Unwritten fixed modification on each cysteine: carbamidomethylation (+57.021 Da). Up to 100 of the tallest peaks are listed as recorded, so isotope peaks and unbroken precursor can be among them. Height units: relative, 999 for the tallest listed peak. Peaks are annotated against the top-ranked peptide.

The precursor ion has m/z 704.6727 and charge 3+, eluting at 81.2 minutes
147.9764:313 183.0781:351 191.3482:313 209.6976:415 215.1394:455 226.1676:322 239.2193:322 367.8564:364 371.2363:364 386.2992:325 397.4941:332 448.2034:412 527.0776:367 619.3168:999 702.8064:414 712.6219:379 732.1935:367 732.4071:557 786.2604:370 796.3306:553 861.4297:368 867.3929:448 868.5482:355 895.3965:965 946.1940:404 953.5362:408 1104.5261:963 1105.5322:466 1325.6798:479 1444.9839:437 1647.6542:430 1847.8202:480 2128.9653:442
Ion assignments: [(619.32, "y5"), (732.41, "y6 +L"), (1104.53, "y10"), (796.33, "b8"), (895.40, "b9 +V"), (448.20, "b9^2"), (1105.53, "y10 M+1")]
Potential peptides:
* AHDRDGSGVIGADELPEAFR (confidence 90%)
Mass error: -3.3 ppm
Organism: Sparus aurata

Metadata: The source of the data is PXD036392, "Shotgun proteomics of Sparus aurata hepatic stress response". Taxon: Sparus aurata. Experimental condition: material: liver; trial: overcrowding; time: 54 days. Protein digestion was performed with trypsin. Source instrument: Q Exactive.